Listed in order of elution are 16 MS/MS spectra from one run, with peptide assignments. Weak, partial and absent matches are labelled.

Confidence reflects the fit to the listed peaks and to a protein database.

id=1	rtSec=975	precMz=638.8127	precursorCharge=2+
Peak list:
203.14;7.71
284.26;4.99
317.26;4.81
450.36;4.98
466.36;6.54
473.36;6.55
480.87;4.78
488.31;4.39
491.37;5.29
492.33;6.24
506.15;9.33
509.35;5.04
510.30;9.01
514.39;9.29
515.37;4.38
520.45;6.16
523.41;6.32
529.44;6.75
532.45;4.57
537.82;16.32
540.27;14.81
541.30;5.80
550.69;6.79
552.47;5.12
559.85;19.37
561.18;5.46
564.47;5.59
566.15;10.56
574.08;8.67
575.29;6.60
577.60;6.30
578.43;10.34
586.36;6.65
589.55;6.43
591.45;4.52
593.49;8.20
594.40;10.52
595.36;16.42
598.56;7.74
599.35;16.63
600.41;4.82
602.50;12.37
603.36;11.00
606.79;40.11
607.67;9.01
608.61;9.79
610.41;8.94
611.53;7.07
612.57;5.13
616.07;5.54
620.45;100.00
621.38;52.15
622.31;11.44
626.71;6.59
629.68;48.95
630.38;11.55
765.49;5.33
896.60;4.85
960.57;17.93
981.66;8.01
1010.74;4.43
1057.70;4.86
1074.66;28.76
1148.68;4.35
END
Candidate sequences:
1) GTHSELMASHAK(+8.01) (35%)
Assigned peaks:
y_4: 450.36
y_7: 765.49
y_9: 981.66
y_9^2+: 491.37
y_10^2+: 559.85
y_11^2+: 610.41
p-H2O^2+: 629.68

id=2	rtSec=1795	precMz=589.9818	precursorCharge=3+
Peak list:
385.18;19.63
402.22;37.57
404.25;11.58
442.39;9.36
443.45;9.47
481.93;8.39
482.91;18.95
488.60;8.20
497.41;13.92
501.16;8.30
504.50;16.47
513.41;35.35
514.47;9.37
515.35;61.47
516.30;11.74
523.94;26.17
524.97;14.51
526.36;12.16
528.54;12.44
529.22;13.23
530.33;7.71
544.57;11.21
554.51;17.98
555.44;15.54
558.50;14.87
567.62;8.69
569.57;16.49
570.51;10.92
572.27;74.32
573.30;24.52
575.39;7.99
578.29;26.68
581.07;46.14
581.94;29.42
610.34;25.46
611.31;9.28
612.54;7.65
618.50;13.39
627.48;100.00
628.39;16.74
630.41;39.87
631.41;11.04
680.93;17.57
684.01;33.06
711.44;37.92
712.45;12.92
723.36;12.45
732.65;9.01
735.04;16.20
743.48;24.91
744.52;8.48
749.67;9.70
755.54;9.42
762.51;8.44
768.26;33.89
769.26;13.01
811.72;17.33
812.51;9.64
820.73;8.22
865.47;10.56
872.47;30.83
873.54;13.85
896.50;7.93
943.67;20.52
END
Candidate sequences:
1) (+57.02)-GRNPQTGKEIDIPASK (70%)
Assigned peaks:
y_4: 402.22
y_5: 515.35
y_6: 630.41
y_7: 743.48
y_8: 872.47
y_14^2+: 749.67
b_5: 610.34
b_6: 711.44
b_8: 896.50
b_9^2+: 513.41
b_11^2+: 627.48
b_12^2+: 684.01
b_13^2+: 732.65
b_15^2+: 811.72
b_14^2+ or b_7: 768.26
y_5 13C: 516.30
b_5 13C: 611.31
y_6 13C: 631.41
b_6 13C: 712.45
y_7 13C: 744.52
y_8 13C: 873.54

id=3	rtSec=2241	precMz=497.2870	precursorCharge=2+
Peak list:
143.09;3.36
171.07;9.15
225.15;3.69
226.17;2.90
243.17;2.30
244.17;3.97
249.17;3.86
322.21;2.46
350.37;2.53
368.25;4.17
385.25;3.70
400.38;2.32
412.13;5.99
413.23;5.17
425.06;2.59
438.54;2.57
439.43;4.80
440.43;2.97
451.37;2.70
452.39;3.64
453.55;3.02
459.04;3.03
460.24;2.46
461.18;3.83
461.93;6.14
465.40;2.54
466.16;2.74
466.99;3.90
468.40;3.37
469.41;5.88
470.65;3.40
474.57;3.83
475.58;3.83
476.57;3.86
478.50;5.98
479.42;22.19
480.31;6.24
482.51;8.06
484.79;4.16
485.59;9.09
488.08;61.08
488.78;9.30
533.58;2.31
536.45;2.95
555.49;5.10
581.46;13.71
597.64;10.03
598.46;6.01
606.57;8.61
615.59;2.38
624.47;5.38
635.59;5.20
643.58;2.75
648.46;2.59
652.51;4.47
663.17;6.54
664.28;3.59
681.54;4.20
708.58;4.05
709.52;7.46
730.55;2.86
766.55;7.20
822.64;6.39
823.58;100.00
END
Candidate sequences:
1) AVGGGAPVVMK(+8.01) (99%)
Theoretical neutral mass: 992.5568 Da; Bonds covered: 6 of 10; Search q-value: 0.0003; Source protein: Glutamate-1-semialdehyde 2,1-aminomutase 2 (hemL2, A6QI46); Location: 30-40; Order taken from the database: A1-V2, P7-V9, M10-K11
Assigned peaks:
y_5: 581.46
y_6: 652.51
y_7: 709.52
y_8: 766.55
y_9: 823.58
b_2: 171.07
b_9: 708.58
y_3-NH3: 368.25
p-H2O^2+: 488.08

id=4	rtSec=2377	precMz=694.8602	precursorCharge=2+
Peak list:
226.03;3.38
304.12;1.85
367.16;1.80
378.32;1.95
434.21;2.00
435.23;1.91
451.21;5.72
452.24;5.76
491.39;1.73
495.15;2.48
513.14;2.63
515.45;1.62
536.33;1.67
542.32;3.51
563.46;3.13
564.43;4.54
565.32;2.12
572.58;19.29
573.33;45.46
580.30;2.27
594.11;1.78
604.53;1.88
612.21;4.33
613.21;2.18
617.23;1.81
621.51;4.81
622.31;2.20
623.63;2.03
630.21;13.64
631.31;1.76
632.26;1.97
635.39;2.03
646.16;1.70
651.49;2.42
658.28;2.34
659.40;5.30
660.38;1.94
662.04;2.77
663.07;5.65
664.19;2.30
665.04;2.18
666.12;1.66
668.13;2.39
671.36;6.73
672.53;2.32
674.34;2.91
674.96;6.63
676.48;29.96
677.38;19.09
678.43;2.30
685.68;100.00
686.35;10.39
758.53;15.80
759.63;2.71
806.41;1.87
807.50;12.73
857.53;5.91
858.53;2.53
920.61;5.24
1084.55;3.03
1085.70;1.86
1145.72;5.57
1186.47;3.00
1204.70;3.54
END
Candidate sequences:
1) ENPQIK(+8.01)EEIDR(+10.01) (99%)
Theoretical neutral mass: 1387.7062 Da; Bonds covered: 7 of 10; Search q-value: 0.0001; Source protein: Protein RecA (recA, A6QGI4); Location: 310-320; Order taken from the database: P3-Q4, E8-D10
Assigned peaks:
y_4: 542.32
y_5: 671.36
y_6: 807.50
y_7: 920.61
y_9: 1145.72
y_9^2+: 573.33
y_10^2+: 630.21
b_10: 1204.70
b_4-H2O: 451.21
b_4-NH3: 452.24
p-H2O^2+: 685.68
y_5 13C: 672.53

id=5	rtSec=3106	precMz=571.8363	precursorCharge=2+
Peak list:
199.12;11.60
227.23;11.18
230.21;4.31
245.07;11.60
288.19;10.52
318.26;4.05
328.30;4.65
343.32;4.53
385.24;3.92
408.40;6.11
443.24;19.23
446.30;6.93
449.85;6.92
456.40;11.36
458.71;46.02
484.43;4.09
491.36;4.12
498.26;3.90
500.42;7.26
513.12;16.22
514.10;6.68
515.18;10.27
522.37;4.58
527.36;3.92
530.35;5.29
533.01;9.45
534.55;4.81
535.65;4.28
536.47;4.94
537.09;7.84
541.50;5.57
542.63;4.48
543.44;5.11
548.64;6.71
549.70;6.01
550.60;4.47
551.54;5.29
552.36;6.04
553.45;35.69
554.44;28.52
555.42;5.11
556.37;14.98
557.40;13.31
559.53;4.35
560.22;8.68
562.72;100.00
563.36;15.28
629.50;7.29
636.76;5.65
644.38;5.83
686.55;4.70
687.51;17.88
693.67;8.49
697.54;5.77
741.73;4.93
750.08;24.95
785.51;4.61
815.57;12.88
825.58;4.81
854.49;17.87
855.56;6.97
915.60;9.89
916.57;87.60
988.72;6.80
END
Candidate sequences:
1) LITQIQQYK(+8.01) (99%)
Theoretical neutral mass: 1141.6587 Da; Bonds covered: 6 of 8; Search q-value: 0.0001; Order taken from the database: I5-Q6
Assigned peaks:
y_2: 318.26
y_3: 446.30
y_5: 687.51
y_6: 815.57
y_6^2+: 408.40
y_7: 916.57
y_7^2+: 458.71
b_2: 227.23
b_3: 328.30
b_4: 456.40
b_6: 697.54
b_7: 825.58
b_8: 988.72
y_4-H2O: 556.37
b_5-H2O: 551.54
b_5-NH3: 552.36
a_5: 541.50
p-H2O^2+: 562.72

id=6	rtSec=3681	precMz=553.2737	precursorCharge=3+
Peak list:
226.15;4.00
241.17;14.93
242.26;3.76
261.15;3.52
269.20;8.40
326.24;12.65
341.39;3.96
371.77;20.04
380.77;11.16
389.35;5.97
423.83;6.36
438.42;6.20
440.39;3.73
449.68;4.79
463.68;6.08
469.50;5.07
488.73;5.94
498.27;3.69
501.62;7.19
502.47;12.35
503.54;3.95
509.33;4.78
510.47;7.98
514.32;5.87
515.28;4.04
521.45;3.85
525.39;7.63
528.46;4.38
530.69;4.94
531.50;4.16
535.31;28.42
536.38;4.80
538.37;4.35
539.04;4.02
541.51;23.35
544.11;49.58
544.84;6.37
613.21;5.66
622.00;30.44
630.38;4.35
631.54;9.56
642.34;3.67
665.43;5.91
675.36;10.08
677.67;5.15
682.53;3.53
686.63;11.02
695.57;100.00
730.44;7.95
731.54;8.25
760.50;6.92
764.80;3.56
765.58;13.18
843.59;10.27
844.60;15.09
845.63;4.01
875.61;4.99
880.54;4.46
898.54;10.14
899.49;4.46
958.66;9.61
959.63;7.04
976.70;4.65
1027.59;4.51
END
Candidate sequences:
1) (+26.02)-ELFHETDEEINKK (80%)
Assigned peaks:
y_3: 389.35
y_4: 502.47
y_5: 631.54
y_6: 760.50
y_6^2+: 380.77
y_7: 875.61
y_7^2+: 438.42
y_8: 976.70
y_8^3+: 326.24
y_10^2+: 622.00
y_11^2+: 695.57
b_2: 269.20
b_5: 682.53
b_7: 898.54
b_8: 1027.59
b_8^2+: 514.32
y_6-H2O^2+: 371.77
y_8-H2O: 958.66
y_11-H2O^2+: 686.63
b_4-H2O: 535.31
a_2: 241.17
y_4 13C: 503.54
b_4-H2O 13C: 536.38
b_7 13C: 899.49
y_8-H2O 13C: 959.63

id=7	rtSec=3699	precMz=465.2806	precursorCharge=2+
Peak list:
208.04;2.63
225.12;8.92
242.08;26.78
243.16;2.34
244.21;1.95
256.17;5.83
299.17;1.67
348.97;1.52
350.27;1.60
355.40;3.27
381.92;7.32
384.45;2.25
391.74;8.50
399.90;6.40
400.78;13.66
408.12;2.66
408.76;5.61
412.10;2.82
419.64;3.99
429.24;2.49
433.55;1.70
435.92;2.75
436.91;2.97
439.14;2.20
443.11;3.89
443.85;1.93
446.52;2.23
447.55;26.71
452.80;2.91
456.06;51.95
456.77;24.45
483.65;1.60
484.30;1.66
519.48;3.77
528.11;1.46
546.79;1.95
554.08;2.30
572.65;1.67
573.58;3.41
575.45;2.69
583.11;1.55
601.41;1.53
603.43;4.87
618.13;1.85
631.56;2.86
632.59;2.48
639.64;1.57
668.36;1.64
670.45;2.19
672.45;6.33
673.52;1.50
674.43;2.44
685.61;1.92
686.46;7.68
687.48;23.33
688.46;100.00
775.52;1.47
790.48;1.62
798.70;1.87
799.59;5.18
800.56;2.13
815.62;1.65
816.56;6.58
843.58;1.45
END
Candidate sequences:
1) ALLLYGGSK(+8.01) (35%)
Assigned peaks:
y_2: 242.08
b_6: 631.56
b_7: 688.46
y_2-NH3: 225.12
b_7-H2O: 670.45
p-H2O^2+: 456.06

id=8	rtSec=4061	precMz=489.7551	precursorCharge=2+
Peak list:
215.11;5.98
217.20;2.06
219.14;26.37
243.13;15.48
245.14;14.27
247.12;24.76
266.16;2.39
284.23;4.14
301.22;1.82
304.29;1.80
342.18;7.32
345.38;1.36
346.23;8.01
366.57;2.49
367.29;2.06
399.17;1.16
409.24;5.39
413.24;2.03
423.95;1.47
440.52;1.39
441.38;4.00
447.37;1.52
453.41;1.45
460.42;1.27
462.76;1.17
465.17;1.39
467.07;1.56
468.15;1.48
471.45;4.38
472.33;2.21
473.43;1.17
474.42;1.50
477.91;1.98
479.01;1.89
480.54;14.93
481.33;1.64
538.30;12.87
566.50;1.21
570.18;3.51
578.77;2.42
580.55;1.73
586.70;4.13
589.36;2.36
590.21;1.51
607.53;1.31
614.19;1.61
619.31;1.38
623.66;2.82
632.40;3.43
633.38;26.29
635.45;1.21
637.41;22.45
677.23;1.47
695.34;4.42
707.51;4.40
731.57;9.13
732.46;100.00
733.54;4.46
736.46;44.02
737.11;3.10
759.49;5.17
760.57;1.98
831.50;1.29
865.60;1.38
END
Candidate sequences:
1) FVVFSDEK(+8.01) (99%)
Theoretical neutral mass: 977.4949 Da; Bonds covered: 3 of 7; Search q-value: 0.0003; Source protein: Translation initiation factor IF-2 (infB, A6QGG8); Location: 459-466; Order taken from the database: F1-V2, F4-D6, E7-K8
Assigned peaks:
y_2: 284.23
y_5: 633.38
y_6: 732.46
b_2: 247.12
b_3: 346.23
b_6: 695.34
y_2-H2O: 266.16
a_2: 219.14
p-H2O^2+: 480.54
y_6 13C: 733.54

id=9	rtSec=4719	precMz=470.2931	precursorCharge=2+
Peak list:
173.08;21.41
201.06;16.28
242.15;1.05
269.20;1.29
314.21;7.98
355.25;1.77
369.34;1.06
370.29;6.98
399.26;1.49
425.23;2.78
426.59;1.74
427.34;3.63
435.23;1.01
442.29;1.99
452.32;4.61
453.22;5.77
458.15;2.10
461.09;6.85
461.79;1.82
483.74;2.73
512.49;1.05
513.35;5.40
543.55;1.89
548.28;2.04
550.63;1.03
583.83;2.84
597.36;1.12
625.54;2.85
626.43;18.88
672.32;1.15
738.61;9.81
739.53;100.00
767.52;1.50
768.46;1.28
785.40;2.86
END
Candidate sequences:
1) SILINMIK(+8.01) (99%)
Theoretical neutral mass: 938.5714 Da; Bonds covered: 4 of 7; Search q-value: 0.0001; Source protein: Cell division protein FtsA (ftsA, P63764); Location: 163-170; Order taken from the database: S1-I2, N5-I7
Assigned peaks:
y_5: 626.43
y_6: 739.53
y_6^2+: 370.29
b_2: 201.06
b_3: 314.21
b_4: 427.34
b_7: 785.40
a_2: 173.08

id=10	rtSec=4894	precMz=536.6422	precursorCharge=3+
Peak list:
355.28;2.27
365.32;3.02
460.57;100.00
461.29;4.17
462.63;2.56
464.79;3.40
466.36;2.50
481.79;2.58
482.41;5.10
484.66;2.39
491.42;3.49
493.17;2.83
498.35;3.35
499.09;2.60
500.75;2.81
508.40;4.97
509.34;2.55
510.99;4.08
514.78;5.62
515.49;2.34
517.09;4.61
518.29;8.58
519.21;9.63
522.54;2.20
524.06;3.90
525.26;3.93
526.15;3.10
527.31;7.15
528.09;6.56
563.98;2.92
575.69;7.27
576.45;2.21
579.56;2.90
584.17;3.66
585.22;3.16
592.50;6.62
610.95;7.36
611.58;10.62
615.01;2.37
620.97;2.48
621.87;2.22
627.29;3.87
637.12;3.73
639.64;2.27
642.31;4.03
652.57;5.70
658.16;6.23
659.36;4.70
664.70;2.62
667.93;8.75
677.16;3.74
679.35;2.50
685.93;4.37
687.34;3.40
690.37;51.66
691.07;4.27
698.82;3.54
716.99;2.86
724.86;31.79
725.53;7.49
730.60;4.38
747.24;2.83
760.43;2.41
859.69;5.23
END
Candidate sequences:
1) EVPVGYANNFLLK(+8.01)K(+8.01) (50%)
Assigned peaks:
y_12^2+: 690.37
y_12^3+: 460.57

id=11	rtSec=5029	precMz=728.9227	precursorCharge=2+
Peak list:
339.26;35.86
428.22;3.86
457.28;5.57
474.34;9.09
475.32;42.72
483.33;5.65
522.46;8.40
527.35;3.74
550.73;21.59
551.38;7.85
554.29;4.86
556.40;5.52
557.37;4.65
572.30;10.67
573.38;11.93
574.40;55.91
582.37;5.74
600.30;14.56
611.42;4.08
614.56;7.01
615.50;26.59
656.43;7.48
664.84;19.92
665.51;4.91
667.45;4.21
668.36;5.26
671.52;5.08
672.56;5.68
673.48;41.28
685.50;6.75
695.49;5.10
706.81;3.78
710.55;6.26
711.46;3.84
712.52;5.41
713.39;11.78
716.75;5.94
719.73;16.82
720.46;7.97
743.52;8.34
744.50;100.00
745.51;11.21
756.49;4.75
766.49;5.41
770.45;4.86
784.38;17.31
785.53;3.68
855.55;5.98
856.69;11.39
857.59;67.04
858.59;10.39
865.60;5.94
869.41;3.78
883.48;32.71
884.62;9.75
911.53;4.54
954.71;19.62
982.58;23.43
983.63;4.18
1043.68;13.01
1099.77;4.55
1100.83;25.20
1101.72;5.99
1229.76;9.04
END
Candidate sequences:
1) GAVEGWIAVVK(+8.01)PGR(+10.01) (99%)
Theoretical neutral mass: 1455.8317 Da; Bonds covered: 10 of 13; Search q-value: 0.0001; Source protein: Large ribosomal subunit protein uL16 (rplP, A6QJ85); Location: 88-101; Order taken from the database: G1-A2, P12-R14
Assigned peaks:
y_3: 339.26
y_4: 475.32
y_5: 574.40
y_6: 673.48
y_7: 744.50
y_8: 857.59
y_9: 1043.68
y_9^2+: 522.46
y_10: 1100.83
y_11: 1229.76
y_11^2+: 615.50
y_12^2+: 664.84
b_6: 600.30
b_7: 713.39
b_8: 784.38
b_9: 883.48
b_10: 982.58
y_4-H2O: 457.28
y_5-H2O: 556.40
b_6-H2O: 582.37
b_7-H2O: 695.49
b_8-H2O: 766.49
b_9-H2O: 865.60
a_6: 572.30
a_8: 756.49
a_9: 855.55
p-H2O^2+: 719.73
y_7 13C: 745.51
b_8 13C: 785.53
y_8 13C: 858.59
b_9 13C: 884.62
b_10 13C: 983.63

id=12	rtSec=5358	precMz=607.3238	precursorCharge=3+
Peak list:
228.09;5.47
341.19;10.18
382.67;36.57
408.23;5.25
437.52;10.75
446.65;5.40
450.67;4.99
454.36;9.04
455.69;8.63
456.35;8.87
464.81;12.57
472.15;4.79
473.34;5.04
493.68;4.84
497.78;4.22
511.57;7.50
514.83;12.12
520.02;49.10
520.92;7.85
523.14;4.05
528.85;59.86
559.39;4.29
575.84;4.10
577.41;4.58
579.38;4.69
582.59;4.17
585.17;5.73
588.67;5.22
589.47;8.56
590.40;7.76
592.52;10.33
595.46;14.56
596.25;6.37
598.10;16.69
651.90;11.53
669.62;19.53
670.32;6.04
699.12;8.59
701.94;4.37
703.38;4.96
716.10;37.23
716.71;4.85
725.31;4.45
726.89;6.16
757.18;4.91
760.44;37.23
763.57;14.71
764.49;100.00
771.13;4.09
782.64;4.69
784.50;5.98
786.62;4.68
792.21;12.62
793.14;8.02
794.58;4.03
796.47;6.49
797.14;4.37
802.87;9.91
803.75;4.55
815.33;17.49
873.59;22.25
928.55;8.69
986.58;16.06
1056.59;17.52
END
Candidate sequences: no peptide assigned

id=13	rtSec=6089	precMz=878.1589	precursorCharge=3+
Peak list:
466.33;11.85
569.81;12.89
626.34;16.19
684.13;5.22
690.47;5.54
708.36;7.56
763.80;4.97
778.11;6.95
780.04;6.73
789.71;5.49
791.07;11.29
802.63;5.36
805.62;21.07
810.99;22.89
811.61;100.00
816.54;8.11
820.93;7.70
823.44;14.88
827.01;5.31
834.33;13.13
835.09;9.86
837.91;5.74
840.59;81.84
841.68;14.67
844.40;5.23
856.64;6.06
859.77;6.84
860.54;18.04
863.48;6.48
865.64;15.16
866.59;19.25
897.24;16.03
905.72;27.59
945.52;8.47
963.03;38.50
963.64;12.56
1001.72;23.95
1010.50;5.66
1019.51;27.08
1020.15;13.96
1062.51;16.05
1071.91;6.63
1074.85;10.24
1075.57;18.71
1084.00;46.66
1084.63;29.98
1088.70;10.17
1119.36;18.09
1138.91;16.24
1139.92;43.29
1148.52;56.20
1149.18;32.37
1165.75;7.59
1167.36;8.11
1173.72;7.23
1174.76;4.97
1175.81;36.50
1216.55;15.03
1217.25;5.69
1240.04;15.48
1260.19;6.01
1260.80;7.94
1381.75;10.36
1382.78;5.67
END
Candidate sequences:
1) ISK(+8.01)EELDQTLTDLHK(+8.01)ENLLLQK(+8.01) (99%)
Theoretical neutral mass: 2631.4545 Da; Bonds covered: 18 of 21; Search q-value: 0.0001; Source protein: 5-methyltetrahydropteroyltriglutamate--homocysteine methyltransferase (metE, A6QE38); Location: 32-53; Order taken from the database: Q8-T9, E16-L18
Assigned peaks:
y_7: 865.64
y_8: 1001.72
y_9: 1138.91
y_11^2+: 684.13
y_13^2+: 791.07
y_15^2+: 905.72
y_16^2+: 963.03
y_17^2+: 1019.51
y_18^2+: 1084.00
y_19^2+: 1148.52
y_20^3+: 811.61
y_21^2+: 1260.19
y_21^3+: 840.59
b_4: 466.33
b_6: 708.36
b_7: 823.44
b_10: 1165.75
b_12: 1381.75
b_14^2+: 816.54
b_18^2+: 1062.51
b_19^2+: 1119.36
b_20^2+: 1175.81
b_21^2+: 1240.04
y_19-H2O^2+: 1139.92
b_6-H2O: 690.47
b_7-H2O or y_20-H2O^3+: 805.62
b_12 13C: 1382.78

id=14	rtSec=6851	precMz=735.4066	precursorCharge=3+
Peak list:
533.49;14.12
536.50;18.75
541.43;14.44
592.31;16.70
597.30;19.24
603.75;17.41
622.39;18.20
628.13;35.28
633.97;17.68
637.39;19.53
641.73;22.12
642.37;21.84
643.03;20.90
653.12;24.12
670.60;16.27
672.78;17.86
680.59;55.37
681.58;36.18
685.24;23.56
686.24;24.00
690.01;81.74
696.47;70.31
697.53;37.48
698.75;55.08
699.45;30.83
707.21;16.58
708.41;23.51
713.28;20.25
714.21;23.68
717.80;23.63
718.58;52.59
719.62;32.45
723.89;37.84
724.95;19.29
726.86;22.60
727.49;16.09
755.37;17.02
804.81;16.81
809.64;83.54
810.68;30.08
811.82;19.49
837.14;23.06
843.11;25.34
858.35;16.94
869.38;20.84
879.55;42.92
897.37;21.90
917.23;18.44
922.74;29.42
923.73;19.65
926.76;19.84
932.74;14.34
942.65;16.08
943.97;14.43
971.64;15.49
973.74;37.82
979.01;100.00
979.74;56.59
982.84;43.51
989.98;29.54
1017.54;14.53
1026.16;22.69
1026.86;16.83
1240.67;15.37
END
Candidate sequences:
1) FTPER(+10.01)EIGNDLLIVQNLSK(+8.01) (40%)
Assigned peaks:
y_5: 597.30
y_6: 696.47
y_7: 809.64
y_8: 922.74
y_17^2+: 979.01
b_12^2+: 698.75
b_13^2+: 755.37
b_14^2+: 804.81
y_6 13C: 697.53
y_7 13C: 810.68
y_8 13C: 923.73

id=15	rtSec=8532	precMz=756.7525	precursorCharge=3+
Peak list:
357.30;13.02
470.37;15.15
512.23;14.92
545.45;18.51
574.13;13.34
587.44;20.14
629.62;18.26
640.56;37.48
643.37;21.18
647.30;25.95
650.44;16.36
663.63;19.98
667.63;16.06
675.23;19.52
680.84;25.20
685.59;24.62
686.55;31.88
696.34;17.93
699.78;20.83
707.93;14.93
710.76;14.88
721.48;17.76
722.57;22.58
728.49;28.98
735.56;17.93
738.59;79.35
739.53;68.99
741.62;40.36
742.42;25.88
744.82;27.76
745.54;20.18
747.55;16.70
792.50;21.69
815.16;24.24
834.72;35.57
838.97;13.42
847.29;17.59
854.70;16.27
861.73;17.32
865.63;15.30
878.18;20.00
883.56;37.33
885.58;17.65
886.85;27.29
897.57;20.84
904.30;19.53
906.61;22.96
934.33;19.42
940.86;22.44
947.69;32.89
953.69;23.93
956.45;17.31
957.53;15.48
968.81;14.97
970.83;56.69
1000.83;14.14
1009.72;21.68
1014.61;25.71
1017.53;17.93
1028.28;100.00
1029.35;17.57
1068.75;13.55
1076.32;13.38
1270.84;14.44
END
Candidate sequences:
1) VSGITDLSINSIDVLTGLDTVK(+8.01) (90%)
Theoretical neutral mass: 2267.2352 Da; Bonds covered: 9 of 21; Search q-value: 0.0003; Source protein: Adenylosuccinate synthetase (purA, P65884); Location: 320-341; Order taken from the database: V1-I4, T5-L7, S8-N10, S11-I12, G17-L18, D19-K22
Assigned peaks:
y_4: 470.37
y_6: 640.56
y_7: 741.62
y_8: 854.70
y_9: 953.69
y_10: 1068.75
b_4: 357.30
b_7: 686.55
b_10: 1000.83
b_16^2+: 815.16
y_18-H2O^2+: 947.69
b_17-H2O^2+: 834.72
a_6: 545.45
a_8: 745.54

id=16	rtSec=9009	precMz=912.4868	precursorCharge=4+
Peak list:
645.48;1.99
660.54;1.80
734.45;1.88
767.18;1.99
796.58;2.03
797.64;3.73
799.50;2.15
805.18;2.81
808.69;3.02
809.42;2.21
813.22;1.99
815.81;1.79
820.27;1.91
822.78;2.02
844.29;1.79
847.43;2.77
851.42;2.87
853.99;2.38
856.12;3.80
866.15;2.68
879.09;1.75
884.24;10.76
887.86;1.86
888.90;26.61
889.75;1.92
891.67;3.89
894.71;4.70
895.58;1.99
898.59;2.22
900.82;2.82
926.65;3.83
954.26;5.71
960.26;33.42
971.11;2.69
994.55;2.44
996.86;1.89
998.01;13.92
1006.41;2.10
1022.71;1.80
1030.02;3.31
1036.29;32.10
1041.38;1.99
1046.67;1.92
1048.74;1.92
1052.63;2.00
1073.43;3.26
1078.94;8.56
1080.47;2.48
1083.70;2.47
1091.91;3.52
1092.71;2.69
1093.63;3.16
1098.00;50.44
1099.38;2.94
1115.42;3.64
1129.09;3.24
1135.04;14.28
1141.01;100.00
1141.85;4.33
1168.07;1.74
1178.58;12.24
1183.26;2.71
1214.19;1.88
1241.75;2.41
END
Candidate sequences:
1) ILEGQDITLPELGR(+10.01)ELENITGHTIADSTGEIK(+8.01)R(+10.01) (98%)
Theoretical neutral mass: 3645.9208 Da; Bonds covered: 12 of 32; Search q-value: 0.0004; Source protein: Uncharacterized protein (NWMN_0647, A0A0H3K6N5); Location: 8-40; Order taken from the database: T8-L9, E11-L16, N18-I24, A25-R33
Assigned peaks:
y_9: 994.55
y_16^2+: 866.15
y_24^3+: 888.90
y_26^3+: 960.26
y_27^3+: 998.01
y_28^3+: 1036.29
y_29^3+: 1078.94
y_30^3+: 1098.00
y_31^3+: 1141.01
y_32^3+: 1178.58
b_10: 1080.47
b_16^2+: 894.71
y_20^2+ or y_31-H2O^3+: 1135.04

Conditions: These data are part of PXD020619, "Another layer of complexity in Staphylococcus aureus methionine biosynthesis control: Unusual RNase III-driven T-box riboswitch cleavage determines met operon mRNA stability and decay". The sample was prepared from Staphylococcus aureus subsp. aureus str. Newman. The proteins were cleaved with trypsin. Fragmentation technique: CID. Low-resolution MS/MS; allow 0.5 m/z on fragment masses.